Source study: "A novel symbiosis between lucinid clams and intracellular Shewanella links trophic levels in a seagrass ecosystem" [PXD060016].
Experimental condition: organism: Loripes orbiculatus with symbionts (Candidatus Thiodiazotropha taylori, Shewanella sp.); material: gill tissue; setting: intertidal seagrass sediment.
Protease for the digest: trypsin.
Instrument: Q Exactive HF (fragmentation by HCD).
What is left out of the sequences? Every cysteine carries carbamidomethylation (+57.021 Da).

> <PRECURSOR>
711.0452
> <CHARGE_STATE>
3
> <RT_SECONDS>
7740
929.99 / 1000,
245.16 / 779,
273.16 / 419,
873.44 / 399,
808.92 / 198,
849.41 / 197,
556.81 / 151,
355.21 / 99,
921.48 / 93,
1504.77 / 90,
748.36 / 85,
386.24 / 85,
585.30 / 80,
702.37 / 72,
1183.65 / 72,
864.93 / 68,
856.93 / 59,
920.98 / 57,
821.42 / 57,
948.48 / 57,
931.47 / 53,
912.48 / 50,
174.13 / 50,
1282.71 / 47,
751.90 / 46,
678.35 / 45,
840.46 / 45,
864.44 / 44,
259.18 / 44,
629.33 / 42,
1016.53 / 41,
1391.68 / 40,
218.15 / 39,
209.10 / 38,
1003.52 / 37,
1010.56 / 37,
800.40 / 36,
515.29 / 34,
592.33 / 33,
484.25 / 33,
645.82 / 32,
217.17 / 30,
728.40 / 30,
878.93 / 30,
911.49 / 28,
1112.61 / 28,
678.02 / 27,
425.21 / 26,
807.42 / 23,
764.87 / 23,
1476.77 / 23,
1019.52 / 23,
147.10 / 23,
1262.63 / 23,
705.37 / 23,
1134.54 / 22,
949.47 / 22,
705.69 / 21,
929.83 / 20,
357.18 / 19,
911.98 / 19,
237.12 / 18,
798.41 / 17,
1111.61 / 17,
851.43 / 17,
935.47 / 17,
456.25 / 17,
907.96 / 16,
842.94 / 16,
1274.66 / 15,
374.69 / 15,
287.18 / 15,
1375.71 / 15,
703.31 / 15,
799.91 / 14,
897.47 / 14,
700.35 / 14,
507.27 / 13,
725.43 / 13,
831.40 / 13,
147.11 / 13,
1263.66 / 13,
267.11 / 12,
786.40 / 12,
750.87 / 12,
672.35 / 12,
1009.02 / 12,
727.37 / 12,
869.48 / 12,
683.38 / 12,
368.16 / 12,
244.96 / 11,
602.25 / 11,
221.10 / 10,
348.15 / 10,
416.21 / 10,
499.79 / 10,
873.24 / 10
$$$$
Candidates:
1) [+26.0157]-VFLENVIRDAVTYTEHAK (confidence 0.80)
Observed mass: 2130.114 Da
Identified fragments: y(1) (147.11); HA internal (209.10); y(2) (218.15); a(2) (245.16); EH internal (267.11); b(2) (273.16); y(3) (355.21); LEN internal (357.18); TEH internal (368.16); y(6)++ (374.69); b(3) (386.24); y(7)++ (425.21); y(4) (484.25); b(4) (515.29); b(9)++ (556.81); y(5) (585.30); b(10)++ (592.33); b(5) (629.33); y(11)++ (645.82); b(12)-H2O++ (683.38); y(12)++ (702.37); p-NH3+++ (705.37); b(6) (728.40); y(6) (748.36); y(13)++ (751.90); y(14)-H2O++ (799.91); y(14)++ (808.92); y(7)-H2O (831.40); y(7) (849.41); y(15)-H2O++ (864.44); y(15)-NH3++ (864.93); y(15)++ (873.44); y(16)-H2O++ (920.98); y(16)-NH3++ (921.48); y(16)++ (929.99); y(8) (948.48); y(17)++ (1003.52); y(9) (1019.52); b(9) (1112.61); y(10) (1134.54); b(10) (1183.65); b(11) (1282.71)